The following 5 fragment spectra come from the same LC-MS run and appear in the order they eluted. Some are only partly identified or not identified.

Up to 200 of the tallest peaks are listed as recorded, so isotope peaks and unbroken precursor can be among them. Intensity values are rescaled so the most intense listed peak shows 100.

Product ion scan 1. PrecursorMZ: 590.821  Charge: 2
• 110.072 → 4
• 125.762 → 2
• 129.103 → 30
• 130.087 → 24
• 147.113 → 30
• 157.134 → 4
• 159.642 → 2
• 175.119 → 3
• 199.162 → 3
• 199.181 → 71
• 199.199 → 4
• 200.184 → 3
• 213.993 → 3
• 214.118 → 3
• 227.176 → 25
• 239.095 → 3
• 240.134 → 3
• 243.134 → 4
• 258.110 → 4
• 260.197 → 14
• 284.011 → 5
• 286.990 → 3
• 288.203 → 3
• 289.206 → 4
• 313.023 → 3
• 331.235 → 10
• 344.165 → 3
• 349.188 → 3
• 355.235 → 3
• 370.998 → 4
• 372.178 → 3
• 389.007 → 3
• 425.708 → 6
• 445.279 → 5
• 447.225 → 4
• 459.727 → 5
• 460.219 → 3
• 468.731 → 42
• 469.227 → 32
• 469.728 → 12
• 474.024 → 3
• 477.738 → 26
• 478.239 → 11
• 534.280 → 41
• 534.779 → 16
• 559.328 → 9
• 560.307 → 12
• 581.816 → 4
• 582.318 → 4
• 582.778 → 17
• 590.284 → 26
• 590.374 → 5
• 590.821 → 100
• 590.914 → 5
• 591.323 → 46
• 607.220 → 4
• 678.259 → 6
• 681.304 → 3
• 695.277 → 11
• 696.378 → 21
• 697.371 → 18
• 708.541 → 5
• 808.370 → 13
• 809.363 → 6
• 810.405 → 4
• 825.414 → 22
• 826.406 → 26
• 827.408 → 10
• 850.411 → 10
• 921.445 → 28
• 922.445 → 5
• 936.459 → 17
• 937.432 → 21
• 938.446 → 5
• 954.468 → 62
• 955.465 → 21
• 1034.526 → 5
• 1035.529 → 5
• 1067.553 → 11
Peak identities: 590.821 -> precursor++, 199.181 -> a(2)+, 954.468 -> y(8)+, 591.323 -> precursor++ isotope, 468.731 -> y(8)-H2O++, 534.280 -> y(9)++, 129.103 -> y(1)-H2O+, 147.113 -> y(1)+, 921.445 -> b(8)+, 826.406 -> y(7)+, 477.738 -> y(8)++, 227.176 -> b(2)+, 130.087 -> y(1)-NH3+, 937.432 -> y(8)-NH3+, 955.465 -> y(8)+ isotope, 697.371 -> y(6)+, 936.459 -> y(8)-H2O+, 534.779 -> y(9)++ isotope, 260.197 -> y(2)+, 560.307 -> y(5)+, 478.239 -> y(8)++ isotope, 1067.553 -> y(9)+, 331.235 -> y(3)+, 827.408 -> y(7)+ isotope, 850.411 -> b(7)+, 425.708 -> b(7)++, 1035.529 -> b(9)+ isotope, 922.445 -> b(8)+ isotope, 1034.526 -> b(9)+, 445.279 -> y(4)+, 258.110 -> int(QE), 582.318 -> precursor-H2O++ isotope, 581.816 -> precursor-H2O++, 110.072 -> imm. H, 200.184 -> a(2)+ isotope, 355.235 -> b(3)+, 349.188 -> y(6)++
Possible sequences:
#1 LLQEHN(deam)NALK - 0.75
#2 LLQEHNN(deam)ALK - 0.20
Too few site-determining ions to place the modification firmly.

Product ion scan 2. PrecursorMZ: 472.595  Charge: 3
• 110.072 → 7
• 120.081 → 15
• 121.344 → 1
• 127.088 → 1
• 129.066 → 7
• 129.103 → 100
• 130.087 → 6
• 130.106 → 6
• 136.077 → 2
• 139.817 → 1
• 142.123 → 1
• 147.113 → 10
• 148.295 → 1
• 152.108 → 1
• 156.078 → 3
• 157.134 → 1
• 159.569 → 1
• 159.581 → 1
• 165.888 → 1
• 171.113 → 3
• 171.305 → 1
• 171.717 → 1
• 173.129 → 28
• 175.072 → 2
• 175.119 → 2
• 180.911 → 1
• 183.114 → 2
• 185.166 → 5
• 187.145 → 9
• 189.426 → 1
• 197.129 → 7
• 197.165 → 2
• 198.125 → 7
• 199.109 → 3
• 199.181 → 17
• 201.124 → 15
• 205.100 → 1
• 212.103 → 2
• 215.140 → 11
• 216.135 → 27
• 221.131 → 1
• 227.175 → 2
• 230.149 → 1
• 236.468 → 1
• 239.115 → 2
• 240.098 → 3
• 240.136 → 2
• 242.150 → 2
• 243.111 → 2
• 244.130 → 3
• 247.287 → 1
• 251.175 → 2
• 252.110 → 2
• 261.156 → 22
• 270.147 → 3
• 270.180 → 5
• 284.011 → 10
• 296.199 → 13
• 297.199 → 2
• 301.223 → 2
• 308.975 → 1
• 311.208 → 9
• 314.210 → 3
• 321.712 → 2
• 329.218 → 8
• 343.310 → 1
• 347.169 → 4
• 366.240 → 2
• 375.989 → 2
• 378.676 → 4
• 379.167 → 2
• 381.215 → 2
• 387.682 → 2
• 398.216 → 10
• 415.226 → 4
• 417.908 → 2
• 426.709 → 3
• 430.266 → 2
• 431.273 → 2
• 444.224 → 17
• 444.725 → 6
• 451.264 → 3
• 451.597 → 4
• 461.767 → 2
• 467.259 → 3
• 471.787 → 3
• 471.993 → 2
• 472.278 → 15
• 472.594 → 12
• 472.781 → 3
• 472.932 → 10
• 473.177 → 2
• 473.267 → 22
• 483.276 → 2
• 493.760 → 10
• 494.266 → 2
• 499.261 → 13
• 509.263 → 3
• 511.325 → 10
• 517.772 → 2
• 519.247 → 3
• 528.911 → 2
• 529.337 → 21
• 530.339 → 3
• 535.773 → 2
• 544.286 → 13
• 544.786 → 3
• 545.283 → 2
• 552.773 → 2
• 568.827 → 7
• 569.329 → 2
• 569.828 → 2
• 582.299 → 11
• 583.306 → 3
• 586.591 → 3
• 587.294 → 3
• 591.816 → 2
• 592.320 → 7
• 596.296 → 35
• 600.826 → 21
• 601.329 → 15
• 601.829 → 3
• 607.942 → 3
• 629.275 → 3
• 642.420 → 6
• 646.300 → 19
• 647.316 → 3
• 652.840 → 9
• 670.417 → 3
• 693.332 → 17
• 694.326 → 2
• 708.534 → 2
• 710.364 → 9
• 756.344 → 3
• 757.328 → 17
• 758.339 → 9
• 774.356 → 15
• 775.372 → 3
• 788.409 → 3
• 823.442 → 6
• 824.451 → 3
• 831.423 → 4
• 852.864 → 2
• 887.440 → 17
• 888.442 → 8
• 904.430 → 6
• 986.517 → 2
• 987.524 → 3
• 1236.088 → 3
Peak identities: 129.103 -> y(1)-H2O+, 173.129 -> int(TV-CO), 216.135 -> b(2)+, 261.156 -> y(2)+, 529.337 -> b(5)+, 600.826 -> y(10)++, 646.300 -> y(5)+, 887.440 -> y(7)+, 757.328 -> y(6)-NH3+, 444.224 -> y(7)++, 601.329 -> y(10)++ isotope, 774.356 -> y(6)+, 201.124 -> int(TV), 499.261 -> y(4)+, 296.199 -> int(LTV-H2O), 544.286 -> y(9)++, 472.594 -> precursor+++, 215.140 -> int(LT), 582.299 -> y(5)-CH4SO+, 511.325 -> b(5)-H2O+, 147.113 -> y(1)+, 398.216 -> y(3)+, 493.760 -> y(8)++, 472.932 -> precursor+++ isotope, 710.364 -> y(6)-CH4SO+, 311.208 -> b(3)-H2O+, 187.145 -> int(LT-CO), 329.218 -> b(3)+, 888.442 -> y(7)+ isotope, 197.129 -> int(LT-H2O), 198.125 -> b(2)-H2O+, 110.072 -> imm. H, 568.827 -> y(10)-CH4SO++, 592.320 -> y(10)-NH3++, 823.442 -> y(7)-CH4SO+, 444.725 -> y(7)++ isotope, 642.420 -> b(6)+, 130.087 -> y(1)-NH3+, 130.106 -> y(1)-H2O+ isotope, 378.676 -> y(6)-H2O++, 451.597 -> precursor-CH4SO+++ isotope, 583.306 -> y(5)-CH4SO+ isotope, 199.109 -> b(2)-NH3+, 530.339 -> b(5)+ isotope, 451.264 -> precursor-CH4SO+++, 824.451 -> y(7)-CH4SO+ isotope, 314.210 -> int(LTV), 629.275 -> y(5)-NH3+, 601.829 -> y(10)++ 2nd isotope, 544.786 -> y(9)++ isotope, 756.344 -> y(6)-H2O+, 244.130 -> y(2)-NH3+, 986.517 -> y(8)+, 591.816 -> y(10)-H2O++, 430.266 -> b(4)+, 494.266 -> y(8)++ isotope, 183.114 -> int(TV-H2O), 545.283 -> y(9)++ 2nd isotope, 535.773 -> y(9)-NH3++, 387.682 -> y(6)++, 569.329 -> y(10)-CH4SO++ isotope, 242.150 -> int(LQ), 297.199 -> int(LTV-H2O) isotope, 569.828 -> y(10)-CH4SO++ 2nd isotope, 379.167 -> y(6)-NH3++, 301.223 -> a(3)+, 239.115 -> int(TH), 321.712 -> b(6)++, 252.110 -> int(HN)
Possible sequences:
#1 SKLTVLQM(ox)THNK - 0.99
Molecular formula: C60H106N18O19S

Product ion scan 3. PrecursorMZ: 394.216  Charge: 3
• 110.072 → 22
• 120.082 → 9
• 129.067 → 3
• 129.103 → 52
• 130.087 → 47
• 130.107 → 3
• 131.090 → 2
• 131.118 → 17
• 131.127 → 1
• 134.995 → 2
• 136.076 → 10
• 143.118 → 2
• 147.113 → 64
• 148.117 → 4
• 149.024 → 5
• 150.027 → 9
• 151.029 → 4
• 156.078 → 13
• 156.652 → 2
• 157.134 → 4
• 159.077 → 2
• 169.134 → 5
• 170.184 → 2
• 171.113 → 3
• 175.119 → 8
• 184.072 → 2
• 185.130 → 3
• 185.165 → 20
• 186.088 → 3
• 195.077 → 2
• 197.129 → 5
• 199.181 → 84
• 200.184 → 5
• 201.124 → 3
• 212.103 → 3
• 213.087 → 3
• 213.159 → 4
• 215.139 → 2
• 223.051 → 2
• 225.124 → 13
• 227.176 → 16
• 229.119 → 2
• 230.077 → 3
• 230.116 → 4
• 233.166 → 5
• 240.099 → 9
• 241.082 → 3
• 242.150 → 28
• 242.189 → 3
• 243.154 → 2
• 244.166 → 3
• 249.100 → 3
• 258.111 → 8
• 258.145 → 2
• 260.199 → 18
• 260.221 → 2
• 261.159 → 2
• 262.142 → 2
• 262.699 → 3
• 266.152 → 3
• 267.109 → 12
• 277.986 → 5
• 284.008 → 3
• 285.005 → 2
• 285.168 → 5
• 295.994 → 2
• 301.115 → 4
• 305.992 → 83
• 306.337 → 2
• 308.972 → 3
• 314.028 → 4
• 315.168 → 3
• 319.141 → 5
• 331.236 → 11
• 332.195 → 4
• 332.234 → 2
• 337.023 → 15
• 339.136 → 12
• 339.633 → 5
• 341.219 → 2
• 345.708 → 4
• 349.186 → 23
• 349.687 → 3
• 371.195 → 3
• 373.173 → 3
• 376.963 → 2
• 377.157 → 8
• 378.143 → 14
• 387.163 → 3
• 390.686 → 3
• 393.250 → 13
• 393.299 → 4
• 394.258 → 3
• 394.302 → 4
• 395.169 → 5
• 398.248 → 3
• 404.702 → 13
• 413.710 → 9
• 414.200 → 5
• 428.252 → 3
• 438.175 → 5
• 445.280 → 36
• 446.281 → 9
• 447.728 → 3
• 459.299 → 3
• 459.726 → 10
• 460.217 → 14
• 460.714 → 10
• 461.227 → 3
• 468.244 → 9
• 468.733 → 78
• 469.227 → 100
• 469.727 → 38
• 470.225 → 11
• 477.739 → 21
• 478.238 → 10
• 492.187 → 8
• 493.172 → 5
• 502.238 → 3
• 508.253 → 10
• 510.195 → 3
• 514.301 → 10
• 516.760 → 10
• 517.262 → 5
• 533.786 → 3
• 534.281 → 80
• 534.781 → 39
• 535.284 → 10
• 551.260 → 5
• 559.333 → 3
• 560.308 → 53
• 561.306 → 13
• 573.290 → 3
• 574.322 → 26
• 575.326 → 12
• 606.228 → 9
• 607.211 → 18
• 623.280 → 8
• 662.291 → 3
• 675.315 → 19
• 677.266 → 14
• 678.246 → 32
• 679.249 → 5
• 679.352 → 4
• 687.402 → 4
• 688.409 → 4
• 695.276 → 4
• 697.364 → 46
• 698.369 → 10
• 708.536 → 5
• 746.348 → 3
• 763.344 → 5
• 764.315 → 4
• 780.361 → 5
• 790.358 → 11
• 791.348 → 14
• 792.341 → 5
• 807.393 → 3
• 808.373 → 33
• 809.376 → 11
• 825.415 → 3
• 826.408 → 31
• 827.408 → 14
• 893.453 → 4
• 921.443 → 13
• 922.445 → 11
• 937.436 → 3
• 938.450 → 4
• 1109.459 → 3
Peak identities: 469.227 -> y(8)-NH3++, 199.181 -> a(2)+, 534.281 -> y(9)++, 468.733 -> y(8)-H2O++, 147.113 -> y(1)+, 560.308 -> y(5)+, 129.103 -> y(1)-H2O+, 130.087 -> y(1)-NH3+, 697.364 -> y(6)+, 534.781 -> y(9)++ isotope, 469.727 -> y(8)-NH3++ isotope, 445.280 -> y(4)+, 826.408 -> y(7)+, 242.150 -> int(LQ), 349.186 -> y(6)++, 110.072 -> imm. H, 477.739 -> y(8)++, 260.199 -> y(2)+, 227.176 -> b(2)+, 827.408 -> y(7)+ isotope, 921.443 -> b(8)+, 561.306 -> y(5)+ isotope, 404.702 -> y(7)-H2O++, 267.109 -> int(EH), 922.445 -> b(8)+ isotope, 470.225 -> y(8)-NH3++ 2nd isotope, 331.236 -> y(3)+, 698.369 -> y(6)+ isotope, 478.238 -> y(8)++ isotope, 508.253 -> int(LQEH), 535.284 -> y(9)++ 2nd isotope, 446.281 -> y(4)+ isotope, 413.710 -> y(7)++, 240.099 -> int(QE-H2O), 258.111 -> int(QE), 377.157 -> int(QEH-H2O), 395.169 -> int(QEH), 438.175 -> int(HN(deam)NA), 414.200 -> int(N(deam)NAL), 200.184 -> a(2)+ isotope, 301.115 -> int(N(deam)NA), 157.134 -> int(AL-CO), 893.453 -> a(8)+, 230.116 -> int(QE-CO), 148.117 -> y(1)+ isotope, 230.077 -> int(N(deam)N), 242.189 -> y(2)-H2O+, 349.687 -> y(6)++ isotope, 510.195 -> int(QEHN(deam)), 185.130 -> int(AL), 461.227 -> b(8)++, 428.252 -> y(4)-NH3+, 130.107 -> y(1)-H2O+ isotope, 249.100 -> int(EH-H2O), 371.195 -> int(LQE), 937.436 -> y(8)-NH3+, 186.088 -> int(NA), 243.154 -> int(LQ) isotope, 131.090 -> y(1)-NH3+ isotope
Possible sequences:
#1 LLQEHN(deam)NALK - 0.98
Molecular formula: C51H85N15O17

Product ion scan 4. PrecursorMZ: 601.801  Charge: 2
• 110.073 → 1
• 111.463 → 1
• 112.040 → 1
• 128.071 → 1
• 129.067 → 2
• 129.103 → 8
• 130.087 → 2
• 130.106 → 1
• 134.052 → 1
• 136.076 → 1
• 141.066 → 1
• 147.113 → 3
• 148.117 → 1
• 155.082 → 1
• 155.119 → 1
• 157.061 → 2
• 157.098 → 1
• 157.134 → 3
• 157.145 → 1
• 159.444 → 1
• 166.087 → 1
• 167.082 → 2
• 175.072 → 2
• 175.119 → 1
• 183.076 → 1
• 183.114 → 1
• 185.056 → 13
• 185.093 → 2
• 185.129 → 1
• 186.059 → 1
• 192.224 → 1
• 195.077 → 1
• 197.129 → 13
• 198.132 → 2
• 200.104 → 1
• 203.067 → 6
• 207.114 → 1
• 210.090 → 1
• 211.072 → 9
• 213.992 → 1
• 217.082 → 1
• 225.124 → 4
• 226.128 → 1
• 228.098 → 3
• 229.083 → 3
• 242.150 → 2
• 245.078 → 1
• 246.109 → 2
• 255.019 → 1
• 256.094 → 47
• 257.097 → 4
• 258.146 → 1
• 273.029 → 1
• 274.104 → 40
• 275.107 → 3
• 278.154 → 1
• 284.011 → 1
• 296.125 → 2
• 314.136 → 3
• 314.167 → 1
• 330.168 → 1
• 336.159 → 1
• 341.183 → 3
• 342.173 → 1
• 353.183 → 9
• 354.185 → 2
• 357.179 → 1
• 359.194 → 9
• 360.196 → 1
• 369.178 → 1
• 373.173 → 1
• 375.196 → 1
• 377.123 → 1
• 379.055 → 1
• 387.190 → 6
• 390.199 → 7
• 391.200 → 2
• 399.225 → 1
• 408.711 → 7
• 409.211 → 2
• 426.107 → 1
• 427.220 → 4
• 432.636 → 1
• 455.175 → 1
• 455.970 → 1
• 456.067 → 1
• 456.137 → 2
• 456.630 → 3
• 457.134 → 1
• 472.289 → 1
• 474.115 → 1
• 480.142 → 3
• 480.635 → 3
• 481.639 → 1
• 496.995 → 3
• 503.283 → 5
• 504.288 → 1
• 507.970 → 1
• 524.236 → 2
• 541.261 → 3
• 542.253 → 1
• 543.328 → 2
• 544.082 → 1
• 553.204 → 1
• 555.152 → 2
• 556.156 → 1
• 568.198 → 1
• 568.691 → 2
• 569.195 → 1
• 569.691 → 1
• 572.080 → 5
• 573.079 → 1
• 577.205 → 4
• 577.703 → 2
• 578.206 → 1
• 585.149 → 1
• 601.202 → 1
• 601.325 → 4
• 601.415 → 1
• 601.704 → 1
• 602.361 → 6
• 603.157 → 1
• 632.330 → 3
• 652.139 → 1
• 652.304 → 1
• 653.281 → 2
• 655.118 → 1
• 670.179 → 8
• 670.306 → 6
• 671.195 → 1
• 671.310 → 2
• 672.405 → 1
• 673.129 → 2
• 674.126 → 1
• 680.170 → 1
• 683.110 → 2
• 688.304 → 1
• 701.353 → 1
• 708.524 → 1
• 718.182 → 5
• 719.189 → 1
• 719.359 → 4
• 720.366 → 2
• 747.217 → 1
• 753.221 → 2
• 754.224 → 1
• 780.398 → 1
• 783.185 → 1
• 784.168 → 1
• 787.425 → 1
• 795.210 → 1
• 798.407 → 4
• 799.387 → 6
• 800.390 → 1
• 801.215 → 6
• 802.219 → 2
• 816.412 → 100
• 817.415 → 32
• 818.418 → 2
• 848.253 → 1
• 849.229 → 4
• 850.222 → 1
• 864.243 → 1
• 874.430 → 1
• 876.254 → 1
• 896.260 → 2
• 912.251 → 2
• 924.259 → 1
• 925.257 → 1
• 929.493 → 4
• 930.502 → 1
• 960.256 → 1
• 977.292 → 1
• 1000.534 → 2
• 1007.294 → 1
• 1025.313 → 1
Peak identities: 816.412 -> y(7)+, 256.094 -> b(3)-H2O+, 274.104 -> b(3)+, 817.415 -> y(7)+ isotope, 185.056 -> b(2)-H2O+, 359.194 -> a(4)+, 129.103 -> y(1)-H2O+, 408.711 -> y(7)++, 390.199 -> y(3)+, 799.387 -> y(7)-NH3+, 387.190 -> b(4)+, 670.306 -> int(PSELNE), 203.067 -> b(2)+, 503.283 -> y(4)+, 929.493 -> y(8)+, 719.359 -> y(6)+, 798.407 -> y(7)-H2O+, 427.220 -> int(IPSE), 257.097 -> b(3)-H2O+ isotope, 157.134 -> int(AI-CO), 541.261 -> int(PSELN), 314.136 -> int(PSE), 275.107 -> b(3)+ isotope, 147.113 -> y(1)+, 632.330 -> y(5)+, 409.211 -> y(7)++ isotope, 167.082 -> int(PS-H2O), 818.418 -> y(7)+ 2nd isotope, 130.087 -> y(1)-NH3+, 296.125 -> int(PSE-H2O), 175.072 -> a(2)+, 1000.534 -> y(9)+, 671.310 -> int(PSELNE) isotope, 720.366 -> y(6)+ isotope, 391.200 -> y(3)+ isotope, 185.093 -> int(PS), 246.109 -> a(3)+, 369.178 -> b(4)-H2O+, 373.173 -> y(3)-NH3+, 701.353 -> y(6)-H2O+, 360.196 -> a(4)+ isotope, 185.129 -> int(AI), 930.502 -> y(8)+ isotope, 800.390 -> y(7)-NH3+ isotope, 504.288 -> y(4)+ isotope, 258.146 -> y(2)-H2O+, 357.179 -> int(ELN), 217.082 -> int(SE), 330.168 -> int(SEL), 157.098 -> int(PS-CO), 186.059 -> b(2)-H2O+ isotope, 148.117 -> y(1)+ isotope, 130.106 -> y(1)-H2O+ isotope
Possible sequences:
#1 N(deam)SAIPSELNEK - 0.99
Molecular formula: C50H83N13O21

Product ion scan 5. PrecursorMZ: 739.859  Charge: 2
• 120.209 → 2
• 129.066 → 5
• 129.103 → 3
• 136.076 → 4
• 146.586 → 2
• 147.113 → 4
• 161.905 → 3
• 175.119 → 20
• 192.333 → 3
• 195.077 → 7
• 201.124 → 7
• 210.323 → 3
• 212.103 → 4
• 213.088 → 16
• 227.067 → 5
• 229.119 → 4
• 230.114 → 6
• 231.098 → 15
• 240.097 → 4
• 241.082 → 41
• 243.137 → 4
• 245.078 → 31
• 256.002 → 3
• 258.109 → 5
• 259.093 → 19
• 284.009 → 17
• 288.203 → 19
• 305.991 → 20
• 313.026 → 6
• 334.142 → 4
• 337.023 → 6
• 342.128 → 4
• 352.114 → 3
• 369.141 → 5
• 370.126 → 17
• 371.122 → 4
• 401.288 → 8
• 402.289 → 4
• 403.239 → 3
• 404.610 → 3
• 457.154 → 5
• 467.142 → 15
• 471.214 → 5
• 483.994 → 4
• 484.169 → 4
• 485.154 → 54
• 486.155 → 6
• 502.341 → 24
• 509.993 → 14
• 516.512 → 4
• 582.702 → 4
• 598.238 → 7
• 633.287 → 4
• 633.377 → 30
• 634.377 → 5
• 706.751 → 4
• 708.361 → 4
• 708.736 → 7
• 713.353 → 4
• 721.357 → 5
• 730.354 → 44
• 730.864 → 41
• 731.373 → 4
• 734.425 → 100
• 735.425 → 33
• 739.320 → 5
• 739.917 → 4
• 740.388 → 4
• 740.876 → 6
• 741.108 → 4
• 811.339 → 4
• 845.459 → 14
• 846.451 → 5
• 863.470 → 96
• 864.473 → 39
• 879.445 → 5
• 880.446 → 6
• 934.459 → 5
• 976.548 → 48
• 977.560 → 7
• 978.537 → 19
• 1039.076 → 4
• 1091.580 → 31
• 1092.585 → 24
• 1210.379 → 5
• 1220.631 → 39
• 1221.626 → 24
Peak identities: 734.425 -> y(6)+, 863.470 -> y(7)+, 485.154 -> b(4)-NH3+, 976.548 -> y(8)+, 730.354 -> precursor-H2O++, 241.082 -> b(2)-NH3+, 864.473 -> y(7)+ isotope, 1220.631 -> y(10)+, 735.425 -> y(6)+ isotope, 245.078 -> int(ED), 1091.580 -> y(9)+, 633.377 -> y(5)+, 1221.626 -> y(10)+ isotope, 502.341 -> y(4)+, 1092.585 -> y(9)+ isotope, 175.119 -> y(1)+, 259.093 -> int(EE), 288.203 -> y(2)+, 370.126 -> b(3)-NH3+, 213.088 -> int(ET-H2O), 231.098 -> int(ET), 845.459 -> y(7)-H2O+, 401.288 -> y(3)+, 598.238 -> b(5)-NH3+, 201.124 -> int(DL-CO), 977.560 -> y(8)+ isotope, 486.155 -> b(4)-NH3+ isotope, 230.114 -> a(2)+, 258.109 -> b(2)+, 369.141 -> b(3)-H2O+, 227.067 -> int(ED-H2O), 634.377 -> y(5)+ isotope, 484.169 -> b(4)-H2O+, 243.137 -> int(LE), 229.119 -> int(DL), 240.097 -> b(2)-H2O+, 334.142 -> int(TMT), 402.289 -> y(3)+ isotope
Possible sequences:
#1 QEEDLETMTILR with an M+1 precursor - 0.55
#2 Q(deam)EEDLETMTILR - 0.30
The 1 Da shift has two readings: isotope or deamidation.

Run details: In terms of species, the sample is from Homo sapiens. Proteins were digested with trypsin. Peptides were fragmented with HCD.